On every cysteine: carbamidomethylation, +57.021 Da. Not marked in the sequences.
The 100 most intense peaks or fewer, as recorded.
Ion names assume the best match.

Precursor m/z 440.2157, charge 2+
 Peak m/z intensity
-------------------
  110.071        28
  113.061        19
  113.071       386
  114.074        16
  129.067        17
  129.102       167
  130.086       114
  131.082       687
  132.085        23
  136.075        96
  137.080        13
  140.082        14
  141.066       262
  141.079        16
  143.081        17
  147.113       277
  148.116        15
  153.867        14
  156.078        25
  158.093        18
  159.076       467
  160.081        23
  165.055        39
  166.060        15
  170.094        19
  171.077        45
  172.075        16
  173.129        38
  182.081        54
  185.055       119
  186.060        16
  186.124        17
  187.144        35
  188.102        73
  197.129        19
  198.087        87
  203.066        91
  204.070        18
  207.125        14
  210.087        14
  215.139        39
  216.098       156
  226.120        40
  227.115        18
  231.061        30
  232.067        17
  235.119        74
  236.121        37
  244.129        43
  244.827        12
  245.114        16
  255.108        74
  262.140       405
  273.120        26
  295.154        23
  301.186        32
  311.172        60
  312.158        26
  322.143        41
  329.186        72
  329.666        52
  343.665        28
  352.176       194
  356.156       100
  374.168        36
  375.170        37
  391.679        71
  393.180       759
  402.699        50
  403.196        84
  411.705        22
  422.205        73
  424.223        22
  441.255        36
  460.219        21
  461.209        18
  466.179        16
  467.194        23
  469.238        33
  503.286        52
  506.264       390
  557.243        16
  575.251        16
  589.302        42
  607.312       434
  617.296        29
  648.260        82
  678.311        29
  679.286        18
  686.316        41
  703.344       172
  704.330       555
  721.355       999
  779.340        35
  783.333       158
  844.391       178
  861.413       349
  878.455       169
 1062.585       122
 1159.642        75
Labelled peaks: y1-H2O 129.102; y1-NH3 130.086; a2 131.082; a2 13C 132.085; b2-H2O 141.066; y1 147.113; y1 13C 148.116; b2 159.076; b2 13C 160.081; int(TI-CO) 187.144; int(TN-CO) 188.102; int(TI-H2O) 197.129; int(TN-H2O) 198.087; int(TI) 215.139; int(TN) 216.098; y2-H2O 244.129; y2-NH3 245.114; b3-H2O 255.108; y2 262.140; b3 273.120; y5-H2O 2+ 295.154; y6-H2O 2+ 352.176; b4-H2O 356.156; b4 374.168; y3-H2O 375.170; y3 393.180; y7-H2O 2+ 402.699; y7-NH3 2+ 403.196; y7 2+ 411.705; int(NTIM) 460.219; int(TIMD) 461.209; b5-H2O 469.238; y4 506.264; y5-H2O 589.302; y5 607.312; y6-H2O 703.344; y6-NH3 704.330; y6 721.355
Proposed sequence: GTNTIMDK
Est. probability: 99%
Not ruled out: none in contention
Modifications: none
Molecular formula: C35H62N10O14S
Precursor error: +0.1 ppm
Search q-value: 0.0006
Protein: Heterogeneous nuclear ribonucleoprotein U (HNRNPU, Q00839)
Residues: 529-536
Taxon: Homo sapiens
Observed mass: 878.417 Da
Peptide ends: one end was not made by the enzyme
Order not fixed by the main ion series: none

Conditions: Organism: Homo sapiens. 293T cells expressing HA- or Flag-tagged ZMYND8, ubiquitin and SPOP; anti-HA/anti-Flag agarose pull-down, SDS elution, trypsin digestion; EASY-nLC 1200 reversed-phase nanoLC, Orbitrap Exploris 480, HCD MS/MS, data-dependent acquisition. The sample: strain: HEK293T; material: cell lysate immunoprecipitate; genotype: overexpression of tagged ZMYND8, ubiquitin and SPOP. Enzyme used for proteolysis: trypsin. Multiply charged fragments may be listed at their singly charged m/z, since the data were charge-deconvoluted.